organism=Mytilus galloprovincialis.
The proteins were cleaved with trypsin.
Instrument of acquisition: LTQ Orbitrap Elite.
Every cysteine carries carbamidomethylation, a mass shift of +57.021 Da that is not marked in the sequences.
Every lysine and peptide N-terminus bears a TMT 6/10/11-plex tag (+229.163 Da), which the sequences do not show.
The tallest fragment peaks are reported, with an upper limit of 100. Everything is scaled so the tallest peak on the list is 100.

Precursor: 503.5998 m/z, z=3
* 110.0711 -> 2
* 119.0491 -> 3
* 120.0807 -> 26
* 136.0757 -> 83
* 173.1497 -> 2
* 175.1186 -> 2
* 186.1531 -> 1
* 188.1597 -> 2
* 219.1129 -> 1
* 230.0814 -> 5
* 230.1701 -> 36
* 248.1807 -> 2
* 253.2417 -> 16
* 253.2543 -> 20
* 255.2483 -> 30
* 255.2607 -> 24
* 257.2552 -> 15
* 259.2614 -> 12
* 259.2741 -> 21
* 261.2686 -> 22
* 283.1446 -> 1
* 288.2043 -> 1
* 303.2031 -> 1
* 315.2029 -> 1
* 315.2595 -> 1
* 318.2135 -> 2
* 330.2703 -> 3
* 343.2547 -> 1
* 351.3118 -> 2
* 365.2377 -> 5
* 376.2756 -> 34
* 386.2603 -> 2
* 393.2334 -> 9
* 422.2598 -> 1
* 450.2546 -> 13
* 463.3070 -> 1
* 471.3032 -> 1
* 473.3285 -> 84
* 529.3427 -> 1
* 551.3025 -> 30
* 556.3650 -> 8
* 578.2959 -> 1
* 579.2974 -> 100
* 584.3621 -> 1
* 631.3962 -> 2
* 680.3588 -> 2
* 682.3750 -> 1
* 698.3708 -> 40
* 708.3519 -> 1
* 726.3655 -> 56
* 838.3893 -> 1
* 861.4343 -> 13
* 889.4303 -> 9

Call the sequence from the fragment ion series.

The precursor m/z of 503.5998 at charge 3+ translates to a neutral mass of 1507.778 Da.

b series from the N-terminal end, starting value H+ (1.007):
b1 393.2334: +392.2261 = Y with the terminal +229.16
b2 450.2546: +57.0212 = G
b3 579.2974: +129.0428 = E
b4 726.3655: +147.0681 = F
b5 889.4303: +163.0648 = Y
Subtract the last b ion from the whole peptide (MH+, less water): 601.34 = a gap of unknown composition

Putting the steps together: YGEFY[gap 601.34]. This is not a full sequence.

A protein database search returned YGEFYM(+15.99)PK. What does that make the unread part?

601.34 Da is M(+15.99)PK(+229.16), whose residues add up to 601.346.
Total: 1507.779 Da calculated, 1507.778 Da from the precursor.

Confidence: 0.99
Peak annotations: 120.0807 = immonium F, 136.0757 = immonium Y, 230.1701 = tag ion, 365.2377 = a1, 376.2756 = y1, 393.2334 = b1, 422.2598 = a2, 450.2546 = b2, 473.3285 = y2, 551.3025 = a3, 556.3650 = y3-CH4SO, 579.2974 = b3, 698.3708 = a4, 708.3519 = b4-H2O, 726.3655 = b4, 861.4343 = a5, 889.4303 = b5